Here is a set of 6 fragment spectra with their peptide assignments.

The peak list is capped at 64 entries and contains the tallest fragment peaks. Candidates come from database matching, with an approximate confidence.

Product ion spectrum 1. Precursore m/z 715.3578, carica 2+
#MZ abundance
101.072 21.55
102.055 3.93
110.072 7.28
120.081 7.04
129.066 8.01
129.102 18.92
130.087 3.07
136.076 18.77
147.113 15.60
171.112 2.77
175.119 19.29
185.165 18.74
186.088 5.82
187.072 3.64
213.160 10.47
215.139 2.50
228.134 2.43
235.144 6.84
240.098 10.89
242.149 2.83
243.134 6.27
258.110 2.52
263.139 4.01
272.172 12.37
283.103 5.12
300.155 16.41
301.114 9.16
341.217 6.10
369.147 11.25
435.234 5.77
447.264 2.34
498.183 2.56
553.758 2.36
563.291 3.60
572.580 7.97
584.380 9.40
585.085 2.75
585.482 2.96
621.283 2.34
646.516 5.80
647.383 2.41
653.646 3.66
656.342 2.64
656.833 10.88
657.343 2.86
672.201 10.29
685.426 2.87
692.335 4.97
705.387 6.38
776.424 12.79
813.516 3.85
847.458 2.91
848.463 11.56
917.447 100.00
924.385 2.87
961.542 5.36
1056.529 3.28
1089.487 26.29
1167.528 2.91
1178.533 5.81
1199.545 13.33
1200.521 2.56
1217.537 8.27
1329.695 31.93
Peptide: VLQGDPQEQYPR (confidence 99%)
Modifications: none
Calculated mass: 1428.6997 Da
Residues the ladder does not order: V1-L2, G4-D5, P6-Q7
Peak assignments:
101.07,imm Q
102.06,imm E
136.08,imm Y
175.12,y(1)
185.17,a(2)
186.09,internal QG
213.16,b(2)
240.10,internal QE-H2O
242.15,internal LQ
258.11,internal QE
272.17,y(2)
301.11,internal QGD
341.22,b(3)
435.23,y(3)
563.29,y(4)
692.34,y(5)
917.45,y(7)
1089.49,y(9)
1199.55,y(10)-H2O
1200.52,y(10)-NH3
1217.54,y(10)

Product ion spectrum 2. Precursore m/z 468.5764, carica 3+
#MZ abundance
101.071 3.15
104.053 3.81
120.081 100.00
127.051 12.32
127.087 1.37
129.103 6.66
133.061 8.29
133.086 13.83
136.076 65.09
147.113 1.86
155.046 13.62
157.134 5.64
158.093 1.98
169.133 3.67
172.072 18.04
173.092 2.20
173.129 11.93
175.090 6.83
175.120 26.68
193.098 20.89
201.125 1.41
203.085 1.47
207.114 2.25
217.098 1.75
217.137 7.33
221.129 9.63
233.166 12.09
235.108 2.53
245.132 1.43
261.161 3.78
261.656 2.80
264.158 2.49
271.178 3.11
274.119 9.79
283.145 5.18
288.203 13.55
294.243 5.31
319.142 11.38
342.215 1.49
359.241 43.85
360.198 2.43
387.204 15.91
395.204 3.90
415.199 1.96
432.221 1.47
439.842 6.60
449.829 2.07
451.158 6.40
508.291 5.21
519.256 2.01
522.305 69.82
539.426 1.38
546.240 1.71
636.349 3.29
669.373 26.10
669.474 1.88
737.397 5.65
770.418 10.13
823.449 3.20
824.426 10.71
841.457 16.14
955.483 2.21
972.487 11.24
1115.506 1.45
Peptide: GNFIMATFYALR (confidence 99%)
Modifications: none
Calculated mass: 1402.7067 Da
Residues the ladder does not order: G1-N2
Peak assignments:
104.05,imm M
120.08,imm F
136.08,imm Y
155.05,b(2)-NH3
158.09,y(1)-NH3
172.07,b(2)
173.09,internal AT
175.09,internal MA-CO
175.12,y(1)
203.09,internal MA
207.11,internal YA-CO
217.14,internal IM-CO
233.17,internal FI-CO
235.11,internal YA
245.13,internal IM
261.16,internal FI
261.66,y(4)(2+)
271.18,y(2)-NH3
288.20,y(2)
319.14,b(3)
342.22,y(3)-NH3
359.24,y(3)
415.20,b(4)-NH3
432.22,b(4)
522.31,y(4)
546.24,b(5)-NH3
669.37,y(5)
770.42,y(6)
823.45,y(7)-H2O
824.43,y(7)-NH3
841.46,y(7)
955.48,y(8)-NH3

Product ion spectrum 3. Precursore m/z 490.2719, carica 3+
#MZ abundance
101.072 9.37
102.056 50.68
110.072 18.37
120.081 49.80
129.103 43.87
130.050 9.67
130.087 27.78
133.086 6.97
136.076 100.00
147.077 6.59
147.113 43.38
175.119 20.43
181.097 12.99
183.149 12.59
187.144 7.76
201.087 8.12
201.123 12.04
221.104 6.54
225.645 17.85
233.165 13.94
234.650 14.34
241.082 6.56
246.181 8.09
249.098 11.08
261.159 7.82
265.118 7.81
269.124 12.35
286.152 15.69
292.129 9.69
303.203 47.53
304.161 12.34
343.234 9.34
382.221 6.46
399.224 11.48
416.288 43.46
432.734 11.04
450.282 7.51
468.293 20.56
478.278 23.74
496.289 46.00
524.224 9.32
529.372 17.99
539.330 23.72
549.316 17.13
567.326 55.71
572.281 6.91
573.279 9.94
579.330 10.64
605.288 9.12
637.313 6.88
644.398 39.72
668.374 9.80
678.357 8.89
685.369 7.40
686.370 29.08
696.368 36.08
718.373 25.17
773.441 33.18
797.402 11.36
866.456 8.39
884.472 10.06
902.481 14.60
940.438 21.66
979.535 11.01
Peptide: ERPIAEEDILGVK (confidence 99%)
Modifications: none
Calculated mass: 1467.7933 Da
Residues the ladder does not order: E1-R2, P3-I4
Peak assignments:
102.06,a(1)
129.10,y(1)-H2O
130.09,y(1)-NH3
147.11,y(1)
201.09,internal AE
246.18,y(2)
269.12,b(2)-NH3
286.15,b(2)
303.20,y(3)
399.22,internal DILG
416.29,y(4)
468.29,a(4)
478.28,b(4)-H2O
496.29,b(4)
529.37,y(5)
539.33,a(5)
549.32,b(5)-H2O
567.33,b(5)
644.40,y(6)
668.37,a(6)
678.36,b(6)-H2O
696.37,b(6)
773.44,y(7)
884.47,y(8)-H2O
902.48,y(8)
940.44,b(8)

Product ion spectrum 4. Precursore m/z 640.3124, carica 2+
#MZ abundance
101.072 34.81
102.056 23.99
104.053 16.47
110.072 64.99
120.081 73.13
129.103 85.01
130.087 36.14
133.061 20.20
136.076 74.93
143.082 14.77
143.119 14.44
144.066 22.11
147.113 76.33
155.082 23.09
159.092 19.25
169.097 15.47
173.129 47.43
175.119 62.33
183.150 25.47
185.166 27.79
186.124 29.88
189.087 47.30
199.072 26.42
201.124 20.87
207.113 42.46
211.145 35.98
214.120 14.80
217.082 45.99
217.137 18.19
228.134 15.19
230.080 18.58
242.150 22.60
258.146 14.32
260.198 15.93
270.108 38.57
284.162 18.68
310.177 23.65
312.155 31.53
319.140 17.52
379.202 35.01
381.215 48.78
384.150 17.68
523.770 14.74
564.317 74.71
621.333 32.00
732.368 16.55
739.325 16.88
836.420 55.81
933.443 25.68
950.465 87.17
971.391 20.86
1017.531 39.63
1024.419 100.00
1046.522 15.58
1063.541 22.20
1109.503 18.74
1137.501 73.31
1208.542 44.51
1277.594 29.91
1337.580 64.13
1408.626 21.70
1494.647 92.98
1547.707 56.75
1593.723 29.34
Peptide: DTLNSQLETMK (confidence 99%)
Modifications: none
Calculated mass: 1278.6126 Da
Residues the ladder does not order: D1-T2, S5-Q6, L7-E8, T9-M10
Peak assignments:
101.07,imm Q
102.06,imm E
104.05,imm M
129.10,y(1)-H2O
130.09,y(1)-NH3
147.11,y(1)
189.09,a(2)
199.07,b(2)-H2O
217.08,b(2)
312.16,b(3)-H2O
379.20,y(3)
621.33,y(5)
732.37,y(6)-NH3
836.42,y(7)
933.44,y(8)-NH3
950.47,y(8)
1046.52,y(9)-NH3
1063.54,y(9)

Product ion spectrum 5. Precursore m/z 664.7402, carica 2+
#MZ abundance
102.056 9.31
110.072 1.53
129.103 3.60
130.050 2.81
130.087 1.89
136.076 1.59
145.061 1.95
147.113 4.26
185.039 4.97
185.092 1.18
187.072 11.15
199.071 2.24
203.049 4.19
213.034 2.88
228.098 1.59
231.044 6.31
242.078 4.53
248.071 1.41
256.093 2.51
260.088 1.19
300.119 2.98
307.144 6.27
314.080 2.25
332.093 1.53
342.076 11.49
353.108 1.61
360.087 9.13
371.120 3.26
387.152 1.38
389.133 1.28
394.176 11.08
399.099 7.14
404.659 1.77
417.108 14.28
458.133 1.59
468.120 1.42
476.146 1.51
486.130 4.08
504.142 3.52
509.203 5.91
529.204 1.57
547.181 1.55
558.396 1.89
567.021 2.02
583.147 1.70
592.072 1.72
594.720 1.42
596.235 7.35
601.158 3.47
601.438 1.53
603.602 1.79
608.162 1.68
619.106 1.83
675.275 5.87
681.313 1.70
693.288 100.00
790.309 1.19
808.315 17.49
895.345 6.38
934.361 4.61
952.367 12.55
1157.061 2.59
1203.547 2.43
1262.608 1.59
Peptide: C[+57.0215]SEGSDPSDSC[+57.0215]K (confidence 99%)
Modifications: carbamidomethylation on C1 and carbamidomethylation on C11
Calculated mass: 1327.4656 Da
Residues the ladder does not order: C1-S2
Peak assignments:
102.06,imm E
129.10,y(1)-H2O
130.09,y(1)-NH3
145.06,internal GS
147.11,y(1)
185.09,internal PS
187.07,internal EG
242.08,internal GSD-H2O
248.07,b(2)
260.09,internal GSD
300.12,internal SDP
307.14,y(2)
387.15,internal SDPS
389.13,internal EGSD
394.18,y(3)
404.66,y(7)(2+)
509.20,y(4)
547.18,internal PSDSC[+57.0215]
596.24,y(5)
675.28,y(6)-H2O
693.29,y(6)
790.31,y(7)-H2O
808.32,y(7)
895.35,y(8)
934.36,y(9)-H2O
952.37,y(9)

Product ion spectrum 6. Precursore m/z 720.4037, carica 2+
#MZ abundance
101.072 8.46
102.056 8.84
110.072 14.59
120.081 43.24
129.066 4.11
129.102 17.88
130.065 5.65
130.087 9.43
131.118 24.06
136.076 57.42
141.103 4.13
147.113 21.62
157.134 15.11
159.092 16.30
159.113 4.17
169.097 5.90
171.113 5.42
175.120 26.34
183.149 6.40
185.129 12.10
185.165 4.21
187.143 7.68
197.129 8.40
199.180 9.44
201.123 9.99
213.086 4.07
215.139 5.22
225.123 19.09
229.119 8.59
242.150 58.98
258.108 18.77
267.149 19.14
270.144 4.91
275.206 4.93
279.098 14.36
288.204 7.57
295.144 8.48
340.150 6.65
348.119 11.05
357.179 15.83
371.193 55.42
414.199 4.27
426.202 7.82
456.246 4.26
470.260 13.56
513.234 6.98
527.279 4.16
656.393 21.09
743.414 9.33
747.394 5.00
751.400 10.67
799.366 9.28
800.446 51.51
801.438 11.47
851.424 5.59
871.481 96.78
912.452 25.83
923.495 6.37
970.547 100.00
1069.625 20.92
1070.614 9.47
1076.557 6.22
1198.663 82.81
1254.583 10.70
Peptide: IQEVVAGSPWVVR (confidence 99%)
Modifications: none
Calculated mass: 1438.7932 Da
Residues the ladder does not order: I1-Q2, P9-V12
Peak assignments:
101.07,imm Q
102.06,imm E
129.07,internal AG
159.09,imm W
171.11,internal VA
175.12,y(1)
201.12,internal EV-CO
225.12,b(2)-NH3
229.12,internal EV
242.15,b(2)
258.11,internal QE
357.18,internal QEV
371.19,b(3)
456.25,internal QEVV
470.26,b(4)
656.39,y(5)
743.41,y(6)
800.45,y(7)
871.48,y(8)
970.55,y(9)
1069.63,y(10)
1198.66,y(11)

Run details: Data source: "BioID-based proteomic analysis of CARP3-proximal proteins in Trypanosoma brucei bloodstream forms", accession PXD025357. This sample is of Trypanosoma brucei origin. The study asks which proteins lie close to the flagellar tip protein CARP3, which is needed for social motility and tsetse fly salivary gland colonization in Trypanosoma brucei. Digestion was done with trypsin. Data acquired on Q Exactive. Charge deconvolution was applied to those fragments whose charge was readable.